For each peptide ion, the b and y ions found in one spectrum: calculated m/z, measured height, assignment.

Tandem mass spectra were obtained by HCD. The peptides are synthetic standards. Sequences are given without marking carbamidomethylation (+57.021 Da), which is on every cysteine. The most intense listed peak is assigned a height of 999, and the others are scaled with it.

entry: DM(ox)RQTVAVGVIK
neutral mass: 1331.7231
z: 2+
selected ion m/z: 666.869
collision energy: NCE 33
147.113|879 <y1>
260.197|999 <y2>
263.070|20 <b2>
359.265|90 <y3>
374.176|60 <b6^2>
409.695|170 <b7^2>
416.287|360 <y4>
419.171|40 <b3>
459.229|90 <b8^2>
487.740|340 <b9^2>
515.355|120 <y5>
535.838|40 <y10^2>
537.274|50 <b10^2>
547.229|20 <b4>
586.392|120 <y6>
609.355|969 <y11^2>
648.277|40 <b5>
685.461|40 <y7>
747.345|100 <b6>
786.508|50 <y8>
818.383|220 <b7>
914.567|50 <y9>
917.451|160 <b8>
974.472|599 <b9>
1073.541|559 <b10>
1186.625|150 <b11>

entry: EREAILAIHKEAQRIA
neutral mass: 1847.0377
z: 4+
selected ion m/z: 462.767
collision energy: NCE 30
243.619|30 <b4^2>
300.161|20 <b5^2>
318.182|30 <y8^3>
355.877|60 <y9^3>
356.703|20 <b6^2>
359.240|30 <y3>
379.556|80 <y10^3>
408.240|70 <y7^2>
415.194|100 <b3>
417.251|120 <y11^3>
476.770|859 <y8^2>
486.231|809 <b4>
487.299|30 <y4>
533.312|360 <y9^2>
558.336|110 <y5>
568.830|999 <y10^2>
599.315|789 <b5>
625.372|719 <y11^2>
681.914|30 <y12^2>
687.378|230 <y6>
712.399|110 <b6>
783.436|70 <b7>
815.473|220 <y7>
952.532|50 <y8>

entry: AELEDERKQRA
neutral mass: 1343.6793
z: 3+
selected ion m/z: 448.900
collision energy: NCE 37
201.087|310 <b2>
246.156|30 <y2>
329.709|180 <y5^2>
374.215|60 <y3>
394.230|829 <y6^2>
451.744|210 <y7^2>
502.310|120 <y4>
516.265|430 <y8^2>
572.807|999 <y9^2>
628.323|120 <b10^2>
637.328|280 <y10^2>

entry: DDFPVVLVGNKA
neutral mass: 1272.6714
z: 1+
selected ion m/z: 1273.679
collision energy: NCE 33
218.150|150 <y2>
231.061|50 <b2>
332.193|120 <y3>
378.130|490 <b3>
389.214|460 <y4>
475.182|889 <b4>
488.283|529 <y5>
574.251|889 <b5>
601.367|569 <y6>
673.319|999 <b6>
700.435|370 <y7>
786.403|649 <b7>
885.472|140 <b8>
896.556|270 <y9>
942.493|50 <b9>
1043.625|190 <y10>
1158.652|40 <y11>

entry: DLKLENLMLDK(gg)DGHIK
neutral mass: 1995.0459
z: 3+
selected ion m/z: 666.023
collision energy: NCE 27
147.113|340 <y1>
229.118|170 <b2>
260.197|220 <y2>
397.256|60 <y3>
406.225|230 <y6^2>
413.737|90 <b7^2>
454.277|290 <y4>
463.738|260 <y7^2>
470.297|140 <b4>
479.257|30 <b8^2>
520.280|440 <y8^2>
569.304|390 <y5>
585.800|240 <y9^2>
599.340|170 <b5>
642.342|110 <y10^2>
699.364|160 <y11^2>
713.383|559 <b6>
714.382|180 <b11^2>
763.885|300 <y12^2>
771.895|60 <b12^2>
811.442|500 <y6>
820.427|769 <y13^2>
826.467|739 <b7>
868.935|190 <b14^2>
884.475|619 <y14^2>
925.477|190 <b15^2>
926.469|979 <y7>
957.507|360 <b8>
1039.553|999 <y8>
1070.591|80 <b9>
1170.594|290 <y9>
1185.618|60 <b10>
1283.678|50 <y10>

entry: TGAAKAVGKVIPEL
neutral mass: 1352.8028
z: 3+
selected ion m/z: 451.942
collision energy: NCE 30
132.102|999 <y1>
159.076|340 <b2>
230.114|250 <b3>
261.145|40 <y2>
301.151|140 <b4>
358.197|340 <y3>
392.737|50 <b9^2>
429.246|70 <b5>
442.272|180 <b10^2>
498.814|170 <b11^2>
500.283|130 <b6>
527.337|30 <y10^2>
547.340|90 <b12^2>
598.374|140 <y12^2>
599.351|150 <b7>
611.861|120 <b13^2>
626.885|60 <y13^2>
656.373|60 <b8>
755.466|40 <y7>
784.468|70 <b9>
883.536|70 <b10>
925.572|30 <y9>
996.620|50 <b11>

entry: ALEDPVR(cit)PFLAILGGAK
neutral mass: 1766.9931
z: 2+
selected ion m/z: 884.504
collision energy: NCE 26
147.113|30 <y1>
185.128|170 <b2>
332.193|70 <y4>
429.198|150 <b4>
445.277|70 <y5>
526.251|70 <b5>
558.361|30 <y6>
625.319|160 <b6>
629.398|20 <y7>
670.408|569 <y13^2>
727.922|200 <y14^2>
782.404|120 <b7>
986.603|999 <y10>
1143.688|140 <y11>
1242.757|20 <y12>
1323.731|30 <b12>
1339.810|140 <y13>

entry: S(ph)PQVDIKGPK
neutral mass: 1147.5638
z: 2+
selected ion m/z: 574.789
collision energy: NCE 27
147.113|40 <y1>
244.166|100 <y2>
265.058|50 <b2>
301.187|210 <y3>
393.117|110 <b3>
429.282|70 <y4>
442.764|110 <y8^2>
491.290|899 <y9^2>
492.185|20 <b4>
542.366|130 <y5>
657.393|360 <y6>
756.461|999 <y7>
884.520|150 <y8>
981.573|30 <y9>

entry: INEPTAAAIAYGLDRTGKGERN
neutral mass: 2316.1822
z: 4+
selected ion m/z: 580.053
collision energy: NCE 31
133.061|350 <y1>
228.134|470 <b2>
289.162|20 <y2>
306.502|20 <y8^3>
357.177|190 <b3>
382.539|10 <y10^3>
455.901|130 <y12^3>
459.249|90 <y8^2>
475.226|40 <y4>
479.580|90 <y13^3>
516.763|50 <y9^2>
517.274|80 <y14^3>
540.953|50 <y15^3>
564.632|90 <y16^3>
573.305|90 <y10^2>
588.311|50 <y17^3>
601.815|669 <y11^2>
603.321|30 <y5>
621.994|60 <y18^3>
626.314|90 <b6>
654.345|979 <y19^3>
660.342|20 <y6>
683.347|769 <y12^2>
697.352|130 <b7>
718.866|999 <y13^2>
735.373|20 <y21^3>
768.389|180 <b8>
775.408|410 <y14^2>
810.926|410 <y15^2>
846.445|310 <y16^2>
881.473|30 <b9>
881.963|280 <y17^2>
932.487|200 <y18^2>
952.510|90 <b10>
981.014|210 <y19^2>

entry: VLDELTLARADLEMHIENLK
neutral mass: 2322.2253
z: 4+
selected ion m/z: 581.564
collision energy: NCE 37
147.113|609 <y1>
213.160|569 <b2>
260.197|240 <y2>
328.187|150 <b3>
374.240|480 <y3>
377.216|539 <y6^2>
442.737|280 <y7^2>
490.257|20 <y12^3>
503.282|739 <y4>
507.258|30 <y8^2>
563.800|140 <y9^2>
585.314|130 <y15^3>
599.327|50 <b11^2>
616.366|809 <y5>
623.008|200 <y16^3>
666.023|90 <y17^3>
704.365|190 <y18^3>
734.882|170 <y12^2>
742.060|40 <y19^3>
753.425|529 <y6>
770.401|280 <y13^2>
826.943|450 <y14^2>
877.467|999 <y15^2>
884.466|270 <y7>
934.009|480 <y16^2>
998.530|120 <y17^2>
1013.508|120 <y8>
1056.044|150 <y18^2>
1112.586|100 <y19^2>
1126.593|100 <y9>
1241.620|30 <y10>
1312.657|70 <y11>

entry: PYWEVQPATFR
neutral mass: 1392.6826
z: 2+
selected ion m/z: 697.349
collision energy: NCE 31
175.119|110 <y1>
261.123|829 <b2>
322.187|40 <y2>
423.235|40 <y3>
447.203|260 <b3>
494.272|40 <y4>
567.291|40 <y9^2>
576.245|480 <b4>
591.325|979 <y5>
648.822|10 <y10^2>
675.314|160 <b5>
719.383|659 <y6>
803.372|80 <b6>
818.452|649 <y7>
947.495|639 <y8>
1133.574|999 <y9>
1296.637|220 <y10>

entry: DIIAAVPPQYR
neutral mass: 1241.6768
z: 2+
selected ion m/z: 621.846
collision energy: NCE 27
175.119|30 <y1>
229.118|200 <b2>
330.677|30 <y5^2>
342.202|160 <b3>
413.239|150 <b4>
451.248|10 <y8^2>
484.277|240 <b5>
507.790|10 <y9^2>
563.294|30 <y4>
583.345|50 <b6>
660.346|999 <y5>
759.415|230 <y6>
830.452|240 <y7>
901.489|310 <y8>
1014.573|50 <y9>